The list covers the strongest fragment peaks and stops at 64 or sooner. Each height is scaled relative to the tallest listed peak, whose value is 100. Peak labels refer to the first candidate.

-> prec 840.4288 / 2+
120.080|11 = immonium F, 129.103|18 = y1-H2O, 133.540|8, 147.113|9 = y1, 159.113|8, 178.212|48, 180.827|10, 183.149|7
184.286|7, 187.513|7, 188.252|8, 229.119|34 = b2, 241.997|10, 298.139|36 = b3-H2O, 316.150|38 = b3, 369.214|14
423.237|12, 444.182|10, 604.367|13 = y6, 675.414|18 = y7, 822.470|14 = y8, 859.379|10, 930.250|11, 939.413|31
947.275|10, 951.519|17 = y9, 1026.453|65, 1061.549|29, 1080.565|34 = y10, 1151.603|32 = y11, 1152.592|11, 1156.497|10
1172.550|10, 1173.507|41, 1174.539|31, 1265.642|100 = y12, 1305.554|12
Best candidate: IDSVNAEEFAGTSLVK
Chance of being right: 0.99
Mods: none | Formula: C73H118N18O27 | Monoisotopic mass: 1678.8414 Da | Precursor error: +1.0 ppm | Intensity explained: 47% | From protein: Protein artichoke-like (LOC113505383, A0A7E5WTE9) | Location: 813-828 | Organism: Trichoplusia ni

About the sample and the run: Species in the dataset: Spodoptera frugiperda and Trichoplusia ni. Conditions of this sample: strain: High Five; material: cells; extract: tryptic peptides, high pH reversed-phase prefractionated; method: MaxQuant Andromeda peak list, HCD FTMS. Cleaved with trypsin. Peaks come from MaxQuant's processed lists, in which most multiply charged fragments are given as 1+.